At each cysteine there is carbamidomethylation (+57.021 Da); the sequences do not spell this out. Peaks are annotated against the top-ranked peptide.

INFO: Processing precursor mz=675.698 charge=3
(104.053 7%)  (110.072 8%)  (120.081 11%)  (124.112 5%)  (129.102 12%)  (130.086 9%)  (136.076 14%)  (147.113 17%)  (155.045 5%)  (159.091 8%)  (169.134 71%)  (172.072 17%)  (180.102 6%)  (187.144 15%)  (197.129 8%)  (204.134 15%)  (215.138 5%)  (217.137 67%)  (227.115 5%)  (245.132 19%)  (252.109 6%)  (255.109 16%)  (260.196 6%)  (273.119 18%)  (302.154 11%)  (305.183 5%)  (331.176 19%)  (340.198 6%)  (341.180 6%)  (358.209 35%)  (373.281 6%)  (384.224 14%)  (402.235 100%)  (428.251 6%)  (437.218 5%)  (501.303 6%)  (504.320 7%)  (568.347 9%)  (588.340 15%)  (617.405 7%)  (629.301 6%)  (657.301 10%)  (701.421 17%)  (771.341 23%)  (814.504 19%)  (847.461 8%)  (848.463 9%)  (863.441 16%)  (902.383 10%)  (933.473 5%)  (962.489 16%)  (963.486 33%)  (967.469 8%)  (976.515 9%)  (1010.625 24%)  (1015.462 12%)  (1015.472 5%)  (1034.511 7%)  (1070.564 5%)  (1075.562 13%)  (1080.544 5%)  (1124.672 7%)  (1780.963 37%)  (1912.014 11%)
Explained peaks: y1 = 147.113, y2 = 204.134, y3 = 305.183, y4 = 402.235, y5 = 501.303, y6 = 588.340, y7 = 701.421, y8 = 814.504, y10 = 1010.625, y11 = 1124.672, y17 = 1780.963, y18 = 1912.014, b2 = 245.132, b3 = 302.154, b9 = 1015.462, y1-H2O = 129.102, y1-NH3 = 130.086, y4-H2O = 384.224, a2 = 217.137, int PV-CO = 169.134, int PV = 197.129, int HN = 252.109, int VEAH = 437.218, immonium M = 104.053, immonium H = 110.072, immonium Y = 136.076
Matches:
1. IMGYVEAHNPVILSVPTGK [confident, 99%]
Elemental formula: C92H149N23O26S
Share of listed intensity explained: 57%
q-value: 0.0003
Protein: Calpain, putative (Tb08.28A12.350, Q57WJ7)
Taxon: Trypanosoma brucei
Precursor neutral mass: 2024.072 Da
Order taken from the database: Y4-H8, P10-V11

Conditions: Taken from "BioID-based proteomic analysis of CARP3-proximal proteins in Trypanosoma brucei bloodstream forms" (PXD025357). Species: Trypanosoma brucei. Recorded for this sample: material: cells; time: bloodstream form. Proteins were subjected to digestion with trypsin. Measured on Q Exactive. The software merged each recognised isotope cluster into one peak at charge 1.